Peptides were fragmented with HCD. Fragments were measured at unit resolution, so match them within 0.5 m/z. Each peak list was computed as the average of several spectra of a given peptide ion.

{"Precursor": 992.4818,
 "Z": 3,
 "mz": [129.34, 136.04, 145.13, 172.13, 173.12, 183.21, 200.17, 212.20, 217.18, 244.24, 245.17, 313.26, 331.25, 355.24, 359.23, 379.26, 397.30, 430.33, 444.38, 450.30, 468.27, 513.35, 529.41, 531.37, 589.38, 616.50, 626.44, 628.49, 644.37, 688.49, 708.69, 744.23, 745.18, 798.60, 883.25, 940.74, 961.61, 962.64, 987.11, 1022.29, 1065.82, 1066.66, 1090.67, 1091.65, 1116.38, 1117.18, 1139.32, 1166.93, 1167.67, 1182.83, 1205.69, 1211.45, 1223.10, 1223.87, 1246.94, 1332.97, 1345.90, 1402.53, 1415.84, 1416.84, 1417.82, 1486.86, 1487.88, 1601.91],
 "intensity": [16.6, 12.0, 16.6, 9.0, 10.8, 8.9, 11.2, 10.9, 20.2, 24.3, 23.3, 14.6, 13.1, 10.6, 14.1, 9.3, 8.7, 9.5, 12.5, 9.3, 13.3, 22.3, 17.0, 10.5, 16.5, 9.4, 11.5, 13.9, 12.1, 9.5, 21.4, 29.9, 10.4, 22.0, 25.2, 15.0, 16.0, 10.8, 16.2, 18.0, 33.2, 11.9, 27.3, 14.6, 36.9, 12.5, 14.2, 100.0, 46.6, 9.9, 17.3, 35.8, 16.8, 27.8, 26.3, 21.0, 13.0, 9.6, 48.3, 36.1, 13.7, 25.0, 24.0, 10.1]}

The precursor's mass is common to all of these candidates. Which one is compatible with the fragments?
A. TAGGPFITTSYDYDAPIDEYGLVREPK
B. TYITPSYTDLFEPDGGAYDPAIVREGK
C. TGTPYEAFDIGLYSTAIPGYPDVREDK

Option: A; peptide: TAGGPFITTSYDYDAPIDEYGLVREPK.

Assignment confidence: 99%
Fragment matches:
136.04: immonium Y
145.13: a2
173.12: b2
212.20: b3-H2O
244.24: y2
355.24: y3-H2O
513.35: b6-H2O
529.41: y4
531.37: b6
589.38: y15³⁺
626.44: b7-H2O
628.49: y5
644.37: b7
708.69: y12²⁺
744.23: y13²⁺
798.60: y7
883.25: y15²⁺
940.74: y16²⁺
961.61: y8
962.64: y8 iso1
1022.29: y17²⁺
1065.82: y18²⁺
1090.67: y9
1091.65: y9 iso1
1116.38: y19²⁺
1166.93: y20²⁺
1205.69: y10
1211.45: b12
1223.10: y21²⁺
1402.53: y25²⁺
1415.84: y12
1416.84: y12 iso1
1486.86: y13
1487.88: y13 iso1
1601.91: y14